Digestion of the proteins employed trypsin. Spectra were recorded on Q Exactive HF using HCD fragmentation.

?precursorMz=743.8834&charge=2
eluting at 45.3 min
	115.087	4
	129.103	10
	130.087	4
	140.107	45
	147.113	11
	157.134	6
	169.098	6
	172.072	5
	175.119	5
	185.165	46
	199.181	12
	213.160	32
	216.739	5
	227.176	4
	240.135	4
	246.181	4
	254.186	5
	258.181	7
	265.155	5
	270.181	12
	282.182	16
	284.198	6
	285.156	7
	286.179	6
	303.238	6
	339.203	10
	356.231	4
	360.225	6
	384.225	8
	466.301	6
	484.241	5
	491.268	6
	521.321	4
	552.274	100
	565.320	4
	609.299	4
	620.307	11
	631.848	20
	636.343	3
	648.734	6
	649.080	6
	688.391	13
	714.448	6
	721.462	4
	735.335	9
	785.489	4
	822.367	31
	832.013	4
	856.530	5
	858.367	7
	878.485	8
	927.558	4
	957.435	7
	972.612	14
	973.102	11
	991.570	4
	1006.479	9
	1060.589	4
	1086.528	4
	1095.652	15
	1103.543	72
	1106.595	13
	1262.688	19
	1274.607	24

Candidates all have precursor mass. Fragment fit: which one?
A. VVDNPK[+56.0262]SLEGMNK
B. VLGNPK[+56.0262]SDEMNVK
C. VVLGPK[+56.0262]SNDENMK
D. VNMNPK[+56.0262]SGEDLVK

Answer: B (VLGNPK[+56.0262]SDEMNVK). Tally of matched b and y ions: 1 for A, 15 for B, 2 for C and 2 for D.

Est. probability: 90%
Assignments: 129.103 y1-H2O | 130.087 y1-NH3 | 147.113 y1 | 172.072 internal GN | 185.165 a2 | 213.160 b2 | 246.181 y2 | 254.186 internal PK[+56.0262]-CO | 270.181 b3 | 282.182 internal PK[+56.0262] | 285.156 internal LGN | 356.231 a4 | 360.225 y3 | 384.225 b4 | 484.241 internal PK[+56.0262]SD | 491.268 y4 | 552.274 y9^2 | 609.299 y10^2 | 620.307 y5 | 735.335 y6 | 822.367 y7 | 1006.479 y8 | 1103.543 y9 | 1274.607 y11